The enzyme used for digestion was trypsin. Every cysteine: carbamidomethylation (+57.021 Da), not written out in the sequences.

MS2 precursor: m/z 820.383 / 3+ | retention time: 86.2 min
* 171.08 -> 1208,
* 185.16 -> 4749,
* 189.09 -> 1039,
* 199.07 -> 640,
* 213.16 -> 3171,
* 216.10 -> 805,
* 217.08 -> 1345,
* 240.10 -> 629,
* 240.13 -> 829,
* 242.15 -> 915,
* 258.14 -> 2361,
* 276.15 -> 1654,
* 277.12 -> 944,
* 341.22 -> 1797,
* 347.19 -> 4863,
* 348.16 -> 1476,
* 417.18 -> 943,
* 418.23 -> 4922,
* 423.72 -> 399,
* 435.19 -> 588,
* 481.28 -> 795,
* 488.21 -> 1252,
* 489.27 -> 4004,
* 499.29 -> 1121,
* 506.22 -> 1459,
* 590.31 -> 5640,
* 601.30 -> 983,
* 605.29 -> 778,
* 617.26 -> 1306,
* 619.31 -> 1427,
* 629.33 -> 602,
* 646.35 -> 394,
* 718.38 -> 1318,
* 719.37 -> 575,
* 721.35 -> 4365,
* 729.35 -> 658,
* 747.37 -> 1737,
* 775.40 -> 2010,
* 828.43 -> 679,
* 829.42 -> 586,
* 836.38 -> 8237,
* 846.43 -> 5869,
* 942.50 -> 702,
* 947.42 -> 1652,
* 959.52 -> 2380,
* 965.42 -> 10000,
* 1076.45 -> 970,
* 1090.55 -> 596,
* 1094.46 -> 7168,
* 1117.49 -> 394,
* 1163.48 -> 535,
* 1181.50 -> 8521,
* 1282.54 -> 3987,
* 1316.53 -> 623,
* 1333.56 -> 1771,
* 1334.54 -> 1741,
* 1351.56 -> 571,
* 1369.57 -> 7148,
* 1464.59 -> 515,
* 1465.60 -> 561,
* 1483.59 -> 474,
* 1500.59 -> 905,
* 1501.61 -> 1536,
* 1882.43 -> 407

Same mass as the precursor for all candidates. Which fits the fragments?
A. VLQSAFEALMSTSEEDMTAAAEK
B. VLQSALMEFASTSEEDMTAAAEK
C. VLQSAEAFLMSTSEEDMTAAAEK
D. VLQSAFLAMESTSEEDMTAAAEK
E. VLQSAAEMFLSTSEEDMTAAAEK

The peptide is VLQSAFEALMSTSEEDMTAAAEK (A).

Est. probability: 99%
Peak annotations:
965.42 → y9
1181.50 → y11
836.38 → y8
1094.46 → y10
1369.57 → y13
846.43 → b8
590.31 → y6
418.23 → y4
347.19 → y3
185.16 → a2
721.35 → y7
489.27 → y5
1282.54 → y12
213.16 → b2
959.52 → b9
258.14 → y2-H2O
775.40 → b7
341.22 → b3
276.15 → y2
947.42 → y9-H2O
348.16 → int(AFE)
217.08 → int(SE)
171.08 → int(ST-H2O)
499.29 → b5
189.09 → int(ST)
1076.45 → y10-H2O
277.12 → int(FE)
242.15 → int(LQ)
216.10 → int(QS)
481.28 → b5-H2O
828.43 → b8-H2O
199.07 → int(SE-H2O)
629.33 → b6-NH3
1090.55 → b10
435.19 → int(SAFE)
1351.56 → y13-H2O
1163.48 → y11-H2O
1483.59 → y14-NH3
646.35 → b6